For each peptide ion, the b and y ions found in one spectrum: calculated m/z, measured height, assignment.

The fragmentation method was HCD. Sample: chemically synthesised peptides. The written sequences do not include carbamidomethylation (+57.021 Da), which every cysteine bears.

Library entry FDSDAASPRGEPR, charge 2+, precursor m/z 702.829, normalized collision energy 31
175.119 16 y1
263.103 5 b2
272.172 100 y2
350.135 2 b3
356.198 4 y6++
399.714 1 y7++
435.233 1 y8++
458.236 5 y4
465.162 2 b4
470.752 45 y9++
528.265 2 y10++
571.781 62 y11++
629.295 2 y12++
711.390 1 y6
869.459 1 y8
947.422 1 b9
1004.443 1 b10
1133.486 42 b11
1230.539 2 b12

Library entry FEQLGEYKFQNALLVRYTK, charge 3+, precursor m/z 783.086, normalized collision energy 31
147.113 10 y1
248.160 5 y2
277.118 76 b2
390.242 4 y6++
405.177 100 b3
411.224 4 y3
446.784 7 y7++
482.303 4 y8++
518.261 12 b4
539.324 3 y9++
567.325 22 y4
575.282 3 b5
603.354 3 y10++
635.809 2 b10++
666.393 28 y5
676.888 7 y11++
692.830 2 b11++
704.325 4 b6
740.935 13 y12++
779.477 41 y6
822.467 23 y13++
867.388 5 b7
886.988 7 y14++
892.561 28 y7
915.499 81 y15++
963.599 16 y8
972.041 43 y16++
995.483 1 b8
1036.070 19 y17++
1077.641 16 y9
1100.592 5 y18++
1142.552 1 b9
1205.700 10 y10
1270.610 1 b10
1352.769 14 y11
1480.863 2 y12

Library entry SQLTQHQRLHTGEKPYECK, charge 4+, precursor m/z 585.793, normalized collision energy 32
147.113 20 y1
216.098 88 b2
307.143 40 y2
329.182 11 b3
348.655 38 y5++
436.186 11 y3
444.237 5 b11+++
549.275 10 y13+++
594.962 26 y14+++
599.249 9 y4
671.330 69 y16+++
696.302 56 y5
709.025 100 y17+++
751.711 7 y18+++
758.884 13 b13++
759.380 9 y12++
823.406 18 b7
823.409 10 y13++
824.397 11 y6
891.939 19 y14++
955.968 8 y15++
1006.492 24 y16++
1010.461 13 y8
1017.511 7 b17++
1063.034 20 y17++
1111.509 14 y9
1248.568 7 y10

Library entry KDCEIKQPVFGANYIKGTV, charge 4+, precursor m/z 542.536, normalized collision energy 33
118.086 65 y1
219.134 8 y2
244.129 9 b2
259.171 5 y5++
340.703 8 y6++
366.859 2 b9+++
397.724 5 y7++
404.160 6 b3
404.250 100 y4
434.889 5 b11+++
451.724 35 b7++
500.250 28 b8++
517.334 83 y5
533.202 12 b4
549.784 58 b9++
623.318 14 b10++
631.329 3 b16+++
633.348 3 y12++
646.286 48 b5
650.336 3 b17+++
651.829 23 b11++
680.398 28 y6
687.348 14 b12++
697.377 3 y13++
744.369 28 b13++
774.381 26 b6
794.441 17 y7
825.901 5 b14++
902.440 14 b7
922.499 5 y9
1069.568 3 y10